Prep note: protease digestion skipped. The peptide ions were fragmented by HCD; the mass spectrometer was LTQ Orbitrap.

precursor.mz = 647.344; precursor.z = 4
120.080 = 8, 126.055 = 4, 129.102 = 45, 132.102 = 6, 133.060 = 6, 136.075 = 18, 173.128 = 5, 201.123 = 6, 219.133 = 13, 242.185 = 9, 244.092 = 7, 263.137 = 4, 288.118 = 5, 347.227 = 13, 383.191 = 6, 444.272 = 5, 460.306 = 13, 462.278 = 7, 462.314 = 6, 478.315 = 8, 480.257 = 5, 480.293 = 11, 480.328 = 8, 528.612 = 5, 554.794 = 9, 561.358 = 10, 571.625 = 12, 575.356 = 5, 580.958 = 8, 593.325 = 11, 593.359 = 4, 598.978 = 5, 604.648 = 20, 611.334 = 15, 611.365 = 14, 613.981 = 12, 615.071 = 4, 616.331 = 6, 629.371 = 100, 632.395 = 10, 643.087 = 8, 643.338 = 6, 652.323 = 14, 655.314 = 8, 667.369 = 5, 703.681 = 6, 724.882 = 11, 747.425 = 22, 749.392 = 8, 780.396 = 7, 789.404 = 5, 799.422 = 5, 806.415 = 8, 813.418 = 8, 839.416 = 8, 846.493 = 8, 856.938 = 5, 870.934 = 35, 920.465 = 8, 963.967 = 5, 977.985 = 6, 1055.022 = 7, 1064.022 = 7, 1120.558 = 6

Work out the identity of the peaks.
132.102 = y1 +L, 219.133 = y2 +S, 347.227 = y3 +K, 460.306 = y4 +L, 561.358 = y5 +T, 632.395 = y6 +A, 747.425 = y7 +D, 846.493 = y8 +V, 244.092 = b2 +DQ, 655.314 = b6, 554.794 = b10^2, 667.369 = b12^2 +PK, 724.882 = b13^2 +D, 806.415 = b14^2 +Y, 870.934 = b15^2 +E, 580.958 = b15^3, 920.465 = b16^2 +V, 613.981 = b16^3, 977.985 = b17^2 +D, 652.323 = b17^3, 1064.022 = b19^2 +AT, 1120.558 = b20^2 +L, 201.123 = y2-H2O, 1055.022 = b19-H2O^2, 643.087 = parent-NH3^4, 242.185 = internal LK, 288.118 = internal DAT, 136.075 = immonium Y, 643.338 = parent-NH3^4 13C

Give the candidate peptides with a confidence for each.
{"DQPRSAPSLRPKDYEVDATLKSL": "very strong"}

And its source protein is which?
Collagen alpha-2(I) chain (COL1A2, P08123), residues 1120 to 1142.

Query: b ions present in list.
b2, b6, b10, b12, b13, b14, b15, b16, b17, b19 and b20.

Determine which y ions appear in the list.
y1, y2, y3, y4, y5, y6, y7 and y8.

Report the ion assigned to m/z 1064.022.
The ion b19^2 gives the peak at m/z 1064.022; it corresponds to the first 19 residues (DQPRSAPSLRPKDYEVDAT), charge 2+.